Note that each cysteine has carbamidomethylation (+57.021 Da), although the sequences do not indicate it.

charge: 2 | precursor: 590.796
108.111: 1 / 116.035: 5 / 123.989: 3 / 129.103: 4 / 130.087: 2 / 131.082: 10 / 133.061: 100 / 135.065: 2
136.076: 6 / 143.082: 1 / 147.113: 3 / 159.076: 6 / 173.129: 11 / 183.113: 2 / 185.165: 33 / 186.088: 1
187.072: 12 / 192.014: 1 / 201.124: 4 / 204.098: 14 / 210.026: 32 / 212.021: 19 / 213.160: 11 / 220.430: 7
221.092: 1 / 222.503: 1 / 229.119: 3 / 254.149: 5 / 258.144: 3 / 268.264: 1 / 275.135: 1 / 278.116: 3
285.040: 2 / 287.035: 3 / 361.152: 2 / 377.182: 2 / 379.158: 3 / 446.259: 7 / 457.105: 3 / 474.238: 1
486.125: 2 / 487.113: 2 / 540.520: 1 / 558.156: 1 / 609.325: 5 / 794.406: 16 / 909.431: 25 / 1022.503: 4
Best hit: ASLDGQYGLEK
Probability correct: 99%
Matched intensity: 24%; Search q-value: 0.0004; Measured neutral mass: 1179.577 Da
Labelled peaks:
y8	909.431
y7	794.406
a2	131.082
y4	446.259
immonium Y	136.076
b2	159.076
y5	609.325
b3-H2O	254.149
y1-H2O	129.103
y2-H2O	258.144
y1	147.113
y1-NH3	130.087

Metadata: The digesting enzyme was trypsin. The data come from Orbitrap Fusion. Charge deconvolution was applied to those fragments whose charge was readable.